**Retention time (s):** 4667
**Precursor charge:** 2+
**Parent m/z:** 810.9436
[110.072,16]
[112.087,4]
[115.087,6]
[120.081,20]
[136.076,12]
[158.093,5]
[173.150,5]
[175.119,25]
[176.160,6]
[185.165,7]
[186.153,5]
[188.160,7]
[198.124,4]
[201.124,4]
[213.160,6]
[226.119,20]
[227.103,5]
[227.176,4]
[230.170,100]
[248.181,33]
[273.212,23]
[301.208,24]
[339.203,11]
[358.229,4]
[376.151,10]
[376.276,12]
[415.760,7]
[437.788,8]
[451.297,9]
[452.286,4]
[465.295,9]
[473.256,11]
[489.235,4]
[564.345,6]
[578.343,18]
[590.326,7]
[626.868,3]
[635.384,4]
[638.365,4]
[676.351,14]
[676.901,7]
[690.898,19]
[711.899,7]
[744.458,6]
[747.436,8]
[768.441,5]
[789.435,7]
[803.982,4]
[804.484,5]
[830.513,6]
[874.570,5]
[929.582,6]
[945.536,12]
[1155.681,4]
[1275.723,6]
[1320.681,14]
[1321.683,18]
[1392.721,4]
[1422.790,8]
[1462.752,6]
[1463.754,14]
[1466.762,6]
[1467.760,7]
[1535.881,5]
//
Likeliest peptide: (tmt)-APYDLLETISNR
Est. probability: 90%
Other candidates: none
Modifications: a TMT 6/10/11-plex tag on the N-terminus
Formula: C69[13C]4H118N17[15N]O23
Calculated monoisotopic mass: 1619.8722 Da
Mass error: +0.3 ppm
Backbone bonds with an ion: 5 of 11
Identified fragments: 175.119 is y1, 590.326 is y5, 945.536 is y8, 1320.681 is y11, 301.208 is b1, 676.351 is b4, 789.435 is b5, 158.093 is y1-NH3, 273.212 is a1, 376.151 is int(PYD), 489.235 is int(PYDL), 112.087 is R-NH3 immonium, 136.076 is Y immonium, 230.170 is cleaved tag, 1321.683 is y11 M+1
Likely co-fragmented peptide: (tmt)-QDK(tmt)VPEPQILVIFGATGDLTQRK(tmt) (4+, m/z 810.98): 376.276 is y1, 473.256 is b2, 830.513 is b3, 874.570 is y5, 929.582 is b4, 1155.681 is b6, 1275.723 is y10, 1422.790 is y11, 1535.881 is y12

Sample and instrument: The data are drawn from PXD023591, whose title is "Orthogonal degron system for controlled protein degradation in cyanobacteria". The analysed material came from Synechococcus elongatus PCC 7942 = FACHB-805. Recorded for this sample: strain: PCC 7942; method: TMT labelling, nanoLC-MS/MS Q Exactive HF-X, HCD DDA; mixed conditions: uninduced, 2 h induced, 4 h induced degron system (3 replicates each). Proteolysis was carried out with trypsin.